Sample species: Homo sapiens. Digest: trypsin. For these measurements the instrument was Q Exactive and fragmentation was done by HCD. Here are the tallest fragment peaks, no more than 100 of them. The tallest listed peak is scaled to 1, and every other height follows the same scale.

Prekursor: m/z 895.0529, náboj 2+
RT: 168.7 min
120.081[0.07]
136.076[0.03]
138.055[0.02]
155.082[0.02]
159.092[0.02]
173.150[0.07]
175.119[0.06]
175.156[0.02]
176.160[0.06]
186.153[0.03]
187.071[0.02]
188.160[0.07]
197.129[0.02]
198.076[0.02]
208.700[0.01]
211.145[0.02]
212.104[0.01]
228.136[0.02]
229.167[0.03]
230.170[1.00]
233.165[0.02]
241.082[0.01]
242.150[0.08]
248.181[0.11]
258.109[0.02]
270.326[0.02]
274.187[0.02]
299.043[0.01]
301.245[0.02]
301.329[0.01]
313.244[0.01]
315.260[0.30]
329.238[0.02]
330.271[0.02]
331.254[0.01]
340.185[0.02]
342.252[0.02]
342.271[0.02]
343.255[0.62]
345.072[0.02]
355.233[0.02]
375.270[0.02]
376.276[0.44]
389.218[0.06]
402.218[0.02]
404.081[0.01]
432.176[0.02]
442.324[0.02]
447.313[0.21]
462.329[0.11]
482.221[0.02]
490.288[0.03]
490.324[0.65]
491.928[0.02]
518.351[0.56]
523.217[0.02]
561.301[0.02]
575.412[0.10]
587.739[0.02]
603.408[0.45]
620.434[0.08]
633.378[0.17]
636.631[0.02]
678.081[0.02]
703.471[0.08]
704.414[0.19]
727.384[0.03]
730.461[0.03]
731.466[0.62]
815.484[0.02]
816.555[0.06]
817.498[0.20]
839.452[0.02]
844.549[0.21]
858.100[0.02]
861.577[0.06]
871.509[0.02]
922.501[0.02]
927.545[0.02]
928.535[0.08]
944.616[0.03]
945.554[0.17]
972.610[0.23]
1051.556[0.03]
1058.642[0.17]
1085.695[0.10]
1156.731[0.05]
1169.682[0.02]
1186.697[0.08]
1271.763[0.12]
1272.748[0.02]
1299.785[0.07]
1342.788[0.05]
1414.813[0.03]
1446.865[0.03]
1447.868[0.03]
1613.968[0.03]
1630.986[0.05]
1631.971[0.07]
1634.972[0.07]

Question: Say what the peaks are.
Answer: {"376.28": "y1", "447.31": "y2", "518.35": "y3", "633.38": "y4", "704.41": "y5", "817.50": "y6", "945.55": "y7", "1058.64": "y8", "1186.70": "y9", "1299.79": "y10", "1446.87": "y11", "343.26": "b1", "490.32": "b2", "603.41": "b3", "731.47": "b4", "844.55": "b5", "972.61": "b6", "1085.70": "b7", "1156.73": "b8", "1271.76": "b9", "1342.79": "b10", "927.55": "y7-H2O", "928.54": "y7-NH3", "1169.68": "y9-NH3", "315.26": "a1", "462.33": "a2", "575.41": "a3", "703.47": "a4", "816.56": "a5", "944.62": "a6", "187.07": "int AD", "242.15": "int LQ", "258.11": "int ADA", "355.23": "int LQL", "389.22": "int FLQ", "120.08": "imm F", "230.17": "cleaved tag", "1447.87": "y11 isotope"}

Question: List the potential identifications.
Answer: [TMT6plex]-LFLQLQLADAAK[TMT6plex], 99%

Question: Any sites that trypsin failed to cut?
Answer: No missed sites.

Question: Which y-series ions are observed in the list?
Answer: y1, y2, y3, y4, y5, y6, y7, y8, y9, y10 and y11.